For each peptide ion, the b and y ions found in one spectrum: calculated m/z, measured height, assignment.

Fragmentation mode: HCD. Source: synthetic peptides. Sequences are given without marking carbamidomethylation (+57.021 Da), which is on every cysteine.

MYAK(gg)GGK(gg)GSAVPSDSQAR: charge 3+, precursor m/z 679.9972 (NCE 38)
175.119 / 50 "y1"
246.156 / 10 "y2"
295.111 / 100 "b2"
366.148 / 40 "b3"
374.215 / 20 "y3"
380.683 / 130 "y7++"
461.247 / 240 "y4"
576.274 / 80 "y5"
608.286 / 30 "b4"
663.306 / 220 "y6"
665.308 / 10 "b5"
760.358 / 999 "y7"
859.427 / 70 "y8"
930.464 / 40 "y9"
1017.496 / 30 "y10"
1074.517 / 60 "y11"
1430.698 / 20 "y14"

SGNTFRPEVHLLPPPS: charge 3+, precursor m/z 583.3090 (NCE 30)
145.061 / 20 "b2"
203.103 / 490 "y2"
300.155 / 100 "y3"
360.151 / 10 "b4"
397.208 / 80 "y4"
563.275 / 579 "b10++"
619.817 / 629 "b11++"
676.359 / 999 "b12++"
724.886 / 190 "b13++"
773.412 / 30 "b14++"
889.416 / 20 "b8"
988.485 / 50 "b9"
1125.544 / 10 "b10"
1351.712 / 20 "b12"

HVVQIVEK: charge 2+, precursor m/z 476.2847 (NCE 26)
147.113 / 260 "y1"
232.634 / 20 "b4++"
237.135 / 839 "b2"
276.155 / 270 "y2"
289.176 / 40 "b5++"
336.203 / 100 "b3"
338.711 / 50 "b6++"
375.224 / 130 "y3"
464.262 / 220 "b4"
488.308 / 70 "y4"
577.346 / 380 "b5"
616.366 / 80 "y5"
676.414 / 220 "b6"
715.435 / 999 "y6"
805.457 / 140 "b7"
814.503 / 370 "y7"